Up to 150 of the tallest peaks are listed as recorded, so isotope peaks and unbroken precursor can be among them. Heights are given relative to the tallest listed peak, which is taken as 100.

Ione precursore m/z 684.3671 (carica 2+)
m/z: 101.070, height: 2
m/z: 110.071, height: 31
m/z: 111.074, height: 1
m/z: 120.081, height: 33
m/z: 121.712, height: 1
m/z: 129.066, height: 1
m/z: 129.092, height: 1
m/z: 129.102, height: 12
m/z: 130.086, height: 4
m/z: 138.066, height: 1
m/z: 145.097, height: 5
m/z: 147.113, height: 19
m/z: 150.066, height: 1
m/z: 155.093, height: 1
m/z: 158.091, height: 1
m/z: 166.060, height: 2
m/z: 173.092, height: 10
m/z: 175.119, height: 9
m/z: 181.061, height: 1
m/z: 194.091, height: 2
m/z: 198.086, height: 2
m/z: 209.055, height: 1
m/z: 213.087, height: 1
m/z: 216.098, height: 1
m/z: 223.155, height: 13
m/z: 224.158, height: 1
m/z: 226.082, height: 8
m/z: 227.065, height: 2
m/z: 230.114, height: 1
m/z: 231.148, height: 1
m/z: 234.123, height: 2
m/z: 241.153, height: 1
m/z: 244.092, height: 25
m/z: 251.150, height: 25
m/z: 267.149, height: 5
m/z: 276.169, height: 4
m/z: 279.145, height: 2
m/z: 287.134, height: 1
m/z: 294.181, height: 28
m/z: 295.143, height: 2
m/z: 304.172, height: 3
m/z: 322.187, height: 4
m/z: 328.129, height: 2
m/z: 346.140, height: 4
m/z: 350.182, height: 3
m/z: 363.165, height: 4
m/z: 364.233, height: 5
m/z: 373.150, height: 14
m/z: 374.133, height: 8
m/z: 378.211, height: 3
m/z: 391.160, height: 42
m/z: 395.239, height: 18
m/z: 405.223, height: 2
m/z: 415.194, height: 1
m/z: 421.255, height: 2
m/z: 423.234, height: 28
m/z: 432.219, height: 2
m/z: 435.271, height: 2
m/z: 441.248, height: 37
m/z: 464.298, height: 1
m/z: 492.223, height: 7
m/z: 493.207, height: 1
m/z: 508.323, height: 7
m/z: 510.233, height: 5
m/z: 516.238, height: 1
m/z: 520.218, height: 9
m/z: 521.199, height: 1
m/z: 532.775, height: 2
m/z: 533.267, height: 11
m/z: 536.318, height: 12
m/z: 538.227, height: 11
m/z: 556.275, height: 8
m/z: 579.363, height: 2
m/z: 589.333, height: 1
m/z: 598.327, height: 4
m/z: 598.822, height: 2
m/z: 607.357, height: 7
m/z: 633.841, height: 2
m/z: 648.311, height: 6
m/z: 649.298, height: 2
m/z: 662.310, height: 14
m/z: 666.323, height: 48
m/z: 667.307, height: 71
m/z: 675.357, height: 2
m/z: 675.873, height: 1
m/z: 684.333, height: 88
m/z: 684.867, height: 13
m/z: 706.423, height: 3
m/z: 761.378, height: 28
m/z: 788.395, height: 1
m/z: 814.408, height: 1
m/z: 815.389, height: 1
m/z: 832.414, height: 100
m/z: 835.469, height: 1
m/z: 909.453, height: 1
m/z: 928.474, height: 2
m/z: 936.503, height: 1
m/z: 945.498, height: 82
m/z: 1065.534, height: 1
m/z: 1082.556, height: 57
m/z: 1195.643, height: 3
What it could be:
- TALHLAVETQER (0.99)
Formula: C58H98N18O20
Calculated mass: 1366.7205 Da
Precursor error: -0.6 ppm
Matched intensity: 48%
Backbone bonds with an ion: 10 of 11
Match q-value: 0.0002
Fragment annotation: y1+ 175.12 | y3+ 432.22 | y4+ 533.27 | y5+ 662.31 | y6+ 761.38 | y7+ 832.41 | y8+ 945.50 | y9+ 1082.56 | y10+ 1195.64 | y10++ 598.33 | y11++ 633.84 | b2+ 173.09 | b4+ 423.23 | b5+ 536.32 | b6+ 607.36 | b7+ 706.42 | b8+ 835.47 | y1-NH3+ 158.09 | y2-NH3+ 287.13 | y3-NH3+ 415.19 | y4-NH3+ 516.24 | y7-H2O+ 814.41 | y7-NH3+ 815.39 | y8-NH3+ 928.47 | y9-NH3+ 1065.53 | y9-H2O++ 532.78 | b4-H2O+ 405.22 | a2+ 145.10 | a4+ 395.24 | a5+ 508.32 | a6+ 579.36 | precursor-H2O++ 675.36 | int(LH-CO) 223.16 | int(TQ) 230.11 | int(LH) 251.15 | int(ALH) 322.19 | int(LHL) 364.23 | int(HLAV) 421.26 | int(ALHL) 435.27 | immonium Q 101.07 | immonium H 110.07 | immonium H 13C 111.07 | int(LH-CO) 13C 224.16

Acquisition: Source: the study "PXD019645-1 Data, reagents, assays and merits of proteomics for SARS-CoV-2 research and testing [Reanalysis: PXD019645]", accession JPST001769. Proteins were proteolysed with trypsin. Acquisition was done on Orbitrap Fusion Lumos.